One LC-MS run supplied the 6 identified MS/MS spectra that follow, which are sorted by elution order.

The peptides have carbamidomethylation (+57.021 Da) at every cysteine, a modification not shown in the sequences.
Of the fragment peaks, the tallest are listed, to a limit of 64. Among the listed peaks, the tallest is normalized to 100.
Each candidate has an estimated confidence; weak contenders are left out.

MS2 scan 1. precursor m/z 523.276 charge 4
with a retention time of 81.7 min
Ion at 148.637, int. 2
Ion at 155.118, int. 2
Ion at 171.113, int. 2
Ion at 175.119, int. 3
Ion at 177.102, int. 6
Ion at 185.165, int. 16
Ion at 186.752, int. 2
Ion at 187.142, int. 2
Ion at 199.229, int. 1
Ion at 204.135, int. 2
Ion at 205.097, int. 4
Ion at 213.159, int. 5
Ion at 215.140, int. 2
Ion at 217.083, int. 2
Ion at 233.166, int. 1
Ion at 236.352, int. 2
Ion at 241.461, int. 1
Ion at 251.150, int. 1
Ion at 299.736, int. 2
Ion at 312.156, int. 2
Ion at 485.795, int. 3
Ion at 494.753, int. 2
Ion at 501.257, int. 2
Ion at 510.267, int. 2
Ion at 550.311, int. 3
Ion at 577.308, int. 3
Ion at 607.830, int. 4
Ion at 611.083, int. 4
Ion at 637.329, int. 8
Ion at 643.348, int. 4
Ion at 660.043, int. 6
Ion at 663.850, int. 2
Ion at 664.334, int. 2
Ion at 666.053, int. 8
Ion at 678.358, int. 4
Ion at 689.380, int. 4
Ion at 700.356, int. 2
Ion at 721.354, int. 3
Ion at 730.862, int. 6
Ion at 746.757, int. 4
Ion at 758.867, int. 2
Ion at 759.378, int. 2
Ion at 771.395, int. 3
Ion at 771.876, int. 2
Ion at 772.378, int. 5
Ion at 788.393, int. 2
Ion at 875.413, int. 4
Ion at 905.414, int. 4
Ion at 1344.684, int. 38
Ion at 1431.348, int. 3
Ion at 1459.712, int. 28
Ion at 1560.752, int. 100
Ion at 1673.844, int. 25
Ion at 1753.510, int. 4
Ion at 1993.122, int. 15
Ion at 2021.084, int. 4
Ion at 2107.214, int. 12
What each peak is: y15 (1560.75), y13 (1344.68), y14 (1459.71), y16 (1673.84), a2 (185.17), y12(2+) (637.33), internal-GF-CO (177.10), y15-NH3(2+) (772.38), b2 (213.16), internal-GF (205.10), y6 (678.36), y14-H2O(2+) (721.35), y1 (175.12), y5 (577.31), y15-H2O(2+) (771.88), y13-H2O(2+) (663.85), y19(3+) (664.33), internal-LG (171.11), internal-IT (215.14), internal-TD (217.08), internal-IT-CO (187.14)
Candidates:
  VLGFITDAGGRTSHTSIMAR - 99%
Modifications: none
Intensity explained: 68%
Neutral mass: 2089.075 Da

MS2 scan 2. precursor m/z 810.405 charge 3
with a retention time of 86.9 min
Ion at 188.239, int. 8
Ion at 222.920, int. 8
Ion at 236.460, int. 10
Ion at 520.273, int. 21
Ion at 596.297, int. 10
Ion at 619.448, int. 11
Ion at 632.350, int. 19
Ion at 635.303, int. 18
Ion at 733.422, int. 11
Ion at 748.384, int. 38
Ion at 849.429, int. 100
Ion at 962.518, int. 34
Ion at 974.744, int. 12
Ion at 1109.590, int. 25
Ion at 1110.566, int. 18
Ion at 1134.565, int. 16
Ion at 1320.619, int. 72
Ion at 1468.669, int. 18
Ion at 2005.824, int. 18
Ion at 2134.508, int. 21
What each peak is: y8 (849.43), b12 (1320.62), y7 (748.38), y9 (962.52), y10 (1109.59), y5 (520.27), b5 (632.35), y6 (635.30), b10 (1134.57), b11(2+) (596.30)
Candidates:
  AQRLYTTNADGEFITIDTASNK - 90%
Modifications: none
Intensity explained: 72%
Neutral mass: 2428.193 Da

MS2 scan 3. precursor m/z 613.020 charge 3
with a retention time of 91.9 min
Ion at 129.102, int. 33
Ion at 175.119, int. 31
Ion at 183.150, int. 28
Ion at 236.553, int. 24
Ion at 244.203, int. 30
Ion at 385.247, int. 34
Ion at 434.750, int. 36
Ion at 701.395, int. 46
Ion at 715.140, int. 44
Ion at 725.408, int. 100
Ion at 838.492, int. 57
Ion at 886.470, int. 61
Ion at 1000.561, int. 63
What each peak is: b7 (725.41), y8 (886.47), b8 (838.49), y6 (701.40), y1 (175.12)
Candidates:
  RAQGAQLILANGLNLER - 90%
Modifications: none
Intensity explained: 50%
Neutral mass: 1836.038 Da

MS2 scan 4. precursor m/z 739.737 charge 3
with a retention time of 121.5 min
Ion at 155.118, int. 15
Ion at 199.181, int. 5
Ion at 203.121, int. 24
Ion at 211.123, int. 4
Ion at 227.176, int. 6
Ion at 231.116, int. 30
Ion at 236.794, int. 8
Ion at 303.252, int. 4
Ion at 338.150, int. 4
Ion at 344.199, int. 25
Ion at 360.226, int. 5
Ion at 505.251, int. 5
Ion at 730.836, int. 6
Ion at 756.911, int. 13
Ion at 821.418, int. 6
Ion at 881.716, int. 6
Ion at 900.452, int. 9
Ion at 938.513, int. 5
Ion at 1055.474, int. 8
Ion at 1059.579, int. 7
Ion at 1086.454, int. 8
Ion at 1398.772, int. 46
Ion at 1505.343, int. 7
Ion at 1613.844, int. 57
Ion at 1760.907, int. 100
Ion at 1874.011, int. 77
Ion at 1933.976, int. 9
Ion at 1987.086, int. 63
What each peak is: y16 (1760.91), y17 (1874.01), y18 (1987.09), y15 (1613.84), y13 (1398.77), b2 (231.12), b3 (344.20), a2 (203.12), y14(2+) (756.91), y19(2+) (1059.58), internal-LL (227.18), y4 (360.23), internal-LL-CO (199.18)
Candidates:
  VMLLFTNPTDVERIVEGGVK - 90%
Modifications: none
Intensity explained: 81%
Neutral mass: 2216.189 Da

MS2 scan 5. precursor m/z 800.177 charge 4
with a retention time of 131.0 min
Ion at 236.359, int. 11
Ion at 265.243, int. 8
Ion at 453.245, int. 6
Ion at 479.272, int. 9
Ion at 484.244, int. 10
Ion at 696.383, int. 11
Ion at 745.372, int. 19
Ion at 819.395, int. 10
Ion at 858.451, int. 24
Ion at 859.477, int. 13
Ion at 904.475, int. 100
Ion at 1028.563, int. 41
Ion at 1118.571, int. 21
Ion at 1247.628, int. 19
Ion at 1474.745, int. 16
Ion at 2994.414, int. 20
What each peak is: y8 (904.48), b10 (1028.56), b8 (858.45), y10 (1118.57), b7 (745.37), y11 (1247.63), y13 (1474.75), internal-PLSGE (484.24), b9(2+) (479.27)
Candidates:
  KDTGTIEIVAPLSGEIVNIEDVPDVVFAEK - 90%
Modifications: none
Intensity explained: 77%
Neutral mass: 3196.679 Da

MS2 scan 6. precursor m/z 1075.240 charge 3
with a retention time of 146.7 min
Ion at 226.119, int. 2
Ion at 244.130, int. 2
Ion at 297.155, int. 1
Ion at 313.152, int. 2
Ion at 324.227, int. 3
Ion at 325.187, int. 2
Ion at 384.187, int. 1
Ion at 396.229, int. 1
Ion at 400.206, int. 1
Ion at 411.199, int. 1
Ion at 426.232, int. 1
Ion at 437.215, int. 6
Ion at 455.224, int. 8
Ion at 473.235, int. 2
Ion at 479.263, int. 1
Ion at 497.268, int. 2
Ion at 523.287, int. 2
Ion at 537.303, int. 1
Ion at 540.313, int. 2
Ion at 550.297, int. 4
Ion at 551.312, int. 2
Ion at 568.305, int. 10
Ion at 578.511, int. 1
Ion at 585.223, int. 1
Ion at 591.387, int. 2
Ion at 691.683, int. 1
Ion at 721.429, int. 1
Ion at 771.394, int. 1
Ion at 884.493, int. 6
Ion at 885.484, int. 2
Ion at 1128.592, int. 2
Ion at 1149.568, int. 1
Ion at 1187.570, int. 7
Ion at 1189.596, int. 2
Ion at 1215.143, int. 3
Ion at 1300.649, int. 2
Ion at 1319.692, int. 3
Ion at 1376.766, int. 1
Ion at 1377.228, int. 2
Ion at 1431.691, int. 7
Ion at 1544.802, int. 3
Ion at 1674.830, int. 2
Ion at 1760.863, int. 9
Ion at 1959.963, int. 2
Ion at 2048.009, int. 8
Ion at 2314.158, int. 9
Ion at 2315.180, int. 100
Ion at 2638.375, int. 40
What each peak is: y21 (2315.18), y24 (2638.38), b7-H2O (568.31), y15 (1760.86), b6-H2O (455.22), y18 (2048.01), y10 (1187.57), y12 (1431.69), y7 (884.49), y13 (1544.80), internal-IPL (324.23), y24(2+) (1319.69), y11 (1300.65), b6 (473.24), y4 (551.31), b3-H2O (226.12), internal-PLIPGI (591.39), b3 (244.13), y21-NH3(2+) (1149.57), y6 (721.43), b4-H2O (297.16)
Candidates:
  AATAGTIPLIPGISTVSELMLGMDYGLKEFK - 90%
Modifications: none
Intensity explained: 79%
Neutral mass: 3222.698 Da

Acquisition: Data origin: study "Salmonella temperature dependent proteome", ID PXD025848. Sample species: Salmonella enterica subsp. enterica serovar Typhimurium str. 14028S. The study examines how Salmonella Typhimurium adapts its proteome to growth outside the host, combining nutrient-rich (LB) or minimal (PCN) medium with growth temperatures from 8 °C to 37 °C. Whole-cell lysates of wild-type cultures at late-log phase were analysed by label-free quantification, with three biological replicates per condition. Each lower temperature was compared with 37 °C in the same medium. Recorded for this sample: strain: 14028s (NCTC 12023); genotype: wild type; material: whole cell lysate; treatment: growth temperature 20 °C; medium: LB medium. Digestion was done with trypsin. Mass spectrometer: Q Exactive.